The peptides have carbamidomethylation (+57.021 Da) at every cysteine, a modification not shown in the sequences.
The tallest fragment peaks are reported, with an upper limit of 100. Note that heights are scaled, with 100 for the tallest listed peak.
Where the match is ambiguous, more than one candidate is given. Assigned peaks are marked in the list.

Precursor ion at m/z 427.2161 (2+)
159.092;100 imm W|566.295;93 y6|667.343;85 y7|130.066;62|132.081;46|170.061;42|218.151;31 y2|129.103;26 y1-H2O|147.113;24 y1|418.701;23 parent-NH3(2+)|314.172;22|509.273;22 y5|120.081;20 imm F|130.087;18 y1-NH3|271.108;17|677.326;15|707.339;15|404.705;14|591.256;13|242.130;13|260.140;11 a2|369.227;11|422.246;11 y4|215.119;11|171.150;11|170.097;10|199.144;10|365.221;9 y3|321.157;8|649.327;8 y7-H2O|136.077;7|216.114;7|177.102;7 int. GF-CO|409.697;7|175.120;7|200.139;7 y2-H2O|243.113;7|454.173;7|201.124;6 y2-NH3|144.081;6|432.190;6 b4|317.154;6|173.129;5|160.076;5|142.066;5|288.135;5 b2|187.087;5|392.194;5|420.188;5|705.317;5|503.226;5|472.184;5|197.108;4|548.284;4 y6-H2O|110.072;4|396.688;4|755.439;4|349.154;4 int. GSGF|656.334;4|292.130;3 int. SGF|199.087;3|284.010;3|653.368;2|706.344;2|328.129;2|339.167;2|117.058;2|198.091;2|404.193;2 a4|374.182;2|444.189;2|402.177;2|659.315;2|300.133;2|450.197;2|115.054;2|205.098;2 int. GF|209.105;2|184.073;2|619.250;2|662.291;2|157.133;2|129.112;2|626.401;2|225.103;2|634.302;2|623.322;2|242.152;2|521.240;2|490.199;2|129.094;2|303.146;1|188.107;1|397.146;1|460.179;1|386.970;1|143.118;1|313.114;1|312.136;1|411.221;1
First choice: WTGSGFAK - firm
Share of listed intensity explained: 51%
From protein: Signal peptide peptidase-like 2B (SPPL2B, Q8TCT7)
Organism: Homo sapiens
Measured neutral mass: 852.418 Da
Order not fixed by the main ion series: none

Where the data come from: Organism: Homo sapiens. Precursors were fragmented using HCD.